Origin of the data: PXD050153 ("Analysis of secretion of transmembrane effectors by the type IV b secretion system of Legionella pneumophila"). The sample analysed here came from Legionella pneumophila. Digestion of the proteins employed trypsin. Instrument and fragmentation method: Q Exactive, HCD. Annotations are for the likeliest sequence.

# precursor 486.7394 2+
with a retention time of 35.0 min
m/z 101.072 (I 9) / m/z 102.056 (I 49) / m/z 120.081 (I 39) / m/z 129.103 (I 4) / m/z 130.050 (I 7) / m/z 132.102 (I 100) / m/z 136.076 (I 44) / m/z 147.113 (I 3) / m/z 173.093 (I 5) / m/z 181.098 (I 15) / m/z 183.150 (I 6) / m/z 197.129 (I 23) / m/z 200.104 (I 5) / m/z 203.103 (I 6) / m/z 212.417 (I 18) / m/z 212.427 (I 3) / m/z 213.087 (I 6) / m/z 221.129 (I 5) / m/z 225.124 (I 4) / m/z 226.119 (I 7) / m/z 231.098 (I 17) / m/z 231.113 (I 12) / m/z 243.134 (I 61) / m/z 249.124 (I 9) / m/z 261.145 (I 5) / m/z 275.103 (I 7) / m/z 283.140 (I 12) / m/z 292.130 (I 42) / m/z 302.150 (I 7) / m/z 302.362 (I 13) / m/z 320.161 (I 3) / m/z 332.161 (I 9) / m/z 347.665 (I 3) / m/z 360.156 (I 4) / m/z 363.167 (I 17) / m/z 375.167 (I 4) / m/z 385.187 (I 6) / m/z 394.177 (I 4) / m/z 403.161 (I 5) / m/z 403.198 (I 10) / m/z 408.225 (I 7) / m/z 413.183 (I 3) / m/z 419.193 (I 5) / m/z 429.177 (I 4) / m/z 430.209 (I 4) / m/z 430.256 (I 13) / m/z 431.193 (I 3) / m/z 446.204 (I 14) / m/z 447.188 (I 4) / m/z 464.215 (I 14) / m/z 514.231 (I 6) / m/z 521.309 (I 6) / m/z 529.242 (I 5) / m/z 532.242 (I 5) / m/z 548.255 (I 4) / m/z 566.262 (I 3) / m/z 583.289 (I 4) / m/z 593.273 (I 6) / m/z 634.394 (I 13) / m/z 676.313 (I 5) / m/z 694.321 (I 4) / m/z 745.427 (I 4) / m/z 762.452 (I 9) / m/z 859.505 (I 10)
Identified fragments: 101.072: imm. Q; 102.056: imm. E; 120.081: imm. F; 132.102: y1; 136.076: imm. Y; 173.093: internal AT; 200.104: internal QA; 203.103: internal TE-CO; 213.087: internal TE-H2O; 221.129: internal TF-CO; 231.098: internal TE; 231.113: internal TF-H2O; 243.134: y2-H2O; 249.124: internal TF; 261.145: y2; 275.103: b2-NH3; 292.130: b2; 302.150: internal ATF-H2O; 320.161: internal ATF; 363.167: b3; 446.204: b4-H2O; 447.188: b4-NH3; 464.215: b4; 593.273: b5-H2O; 694.321: b6-H2O
Likeliest peptide: YQATFTEL
Assignment confidence: 99%
Chemical formula: C45H65N9O15; Calculated mass: 971.4600 Da; Precursor mass error: +4.4 ppm; Intensity explained: 64%; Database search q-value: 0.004; Cleavage: one end was not made by the enzyme